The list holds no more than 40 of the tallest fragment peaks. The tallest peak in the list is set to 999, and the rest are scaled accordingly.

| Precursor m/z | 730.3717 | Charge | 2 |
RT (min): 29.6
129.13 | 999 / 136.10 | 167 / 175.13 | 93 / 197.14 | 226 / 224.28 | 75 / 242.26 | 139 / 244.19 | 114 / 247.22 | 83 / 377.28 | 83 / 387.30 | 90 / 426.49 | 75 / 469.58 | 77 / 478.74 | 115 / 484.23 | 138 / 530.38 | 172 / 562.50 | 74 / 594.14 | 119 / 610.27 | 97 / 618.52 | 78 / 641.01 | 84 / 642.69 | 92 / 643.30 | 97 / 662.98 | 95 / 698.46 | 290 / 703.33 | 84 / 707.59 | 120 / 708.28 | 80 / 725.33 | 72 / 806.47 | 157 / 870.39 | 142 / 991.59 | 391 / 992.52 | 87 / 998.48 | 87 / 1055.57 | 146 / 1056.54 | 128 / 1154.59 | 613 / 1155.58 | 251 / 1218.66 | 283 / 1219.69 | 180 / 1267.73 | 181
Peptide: KIYGGAYIAM[Oxidation]NSR (0.99)
PTMs: oxidation on M10 | Theoretical neutral mass: 1458.7289 Da | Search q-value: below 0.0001 | From protein: Propionyl-CoA carboxylase beta chain (MSMEG_4329, A0R0B6) | Taxon: Mycolicibacterium smegmatis | Observed mass: 1458.729 Da | Order taken from the database: K1-I2, G5-A6, M10-S12
Matched peaks: imm Y = 136.10 | y(1)+ = 175.13 | b(2)-H2O+ = 224.28 | b(2)+ = 242.26 | y(2)-H2O+ = 244.19 | a(3)+ = 377.28 | b(3)-H2O+ = 387.30 | b(9)++ = 469.58 | a(6)+ = 562.50 | y(5)+ = 594.14 | y(11)++ = 610.27 | y(6)+ = 707.59 | a(7)+ = 725.33 | y(7)+ = 870.39 | y(9)+ = 998.48 | y(10)+ = 1055.57 | y(11)+ = 1218.66 | y(11)+ M+1 = 1219.69 | b(12)-H2O+ = 1267.73

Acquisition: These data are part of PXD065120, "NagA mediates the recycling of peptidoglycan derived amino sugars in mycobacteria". Derived from Mycolicibacterium smegmatis. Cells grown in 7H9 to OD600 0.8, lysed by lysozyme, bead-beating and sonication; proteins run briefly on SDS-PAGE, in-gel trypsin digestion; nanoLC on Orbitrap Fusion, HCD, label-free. Conditions of this sample: material: whole cells; medium: Middlebrook 7H9; time: mid-exponential phase (OD600 0.8); genotype: wild type. The digesting enzyme was trypsin. These spectra were measured on Orbitrap Fusion. Fragments were measured at unit resolution, so match them within 0.5 m/z.